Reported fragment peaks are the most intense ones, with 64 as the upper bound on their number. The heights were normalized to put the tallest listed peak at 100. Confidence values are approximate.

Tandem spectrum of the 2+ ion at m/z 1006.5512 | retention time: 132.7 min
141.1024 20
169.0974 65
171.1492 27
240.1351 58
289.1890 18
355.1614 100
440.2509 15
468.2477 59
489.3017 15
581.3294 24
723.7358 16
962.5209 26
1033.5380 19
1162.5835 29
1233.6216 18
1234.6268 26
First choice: VVPAADLLAEASSVAESIAAK, very likely
Modifications: none
Monoisotopic mass: 2011.0837 Da
Error: +2.0 ppm
Intensity explained: 67%
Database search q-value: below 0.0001
Precursor neutral mass: 2011.088 Da
Annotated peaks:
141.1024 20 unknown
169.0974 65 unknown
171.1492 27 a2
240.1351 58 int. PAA
289.1890 18 y3
355.1614 100 int. PAAD
440.2509 15 unknown
468.2477 59 unknown
489.3017 15 y5
581.3294 24 int. PAADLL
723.7358 16 unknown
962.5209 26 y10
1033.5380 19 y11
1162.5835 29 y12
1233.6216 18 y13
1234.6268 26 y13 M+1

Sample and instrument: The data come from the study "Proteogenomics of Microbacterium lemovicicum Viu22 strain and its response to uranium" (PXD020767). The origin of the sample is Microbacterium sp. LEw-1055. The sample: strain: Viu22. The protease here was trypsin. Measured on Q Exactive HF.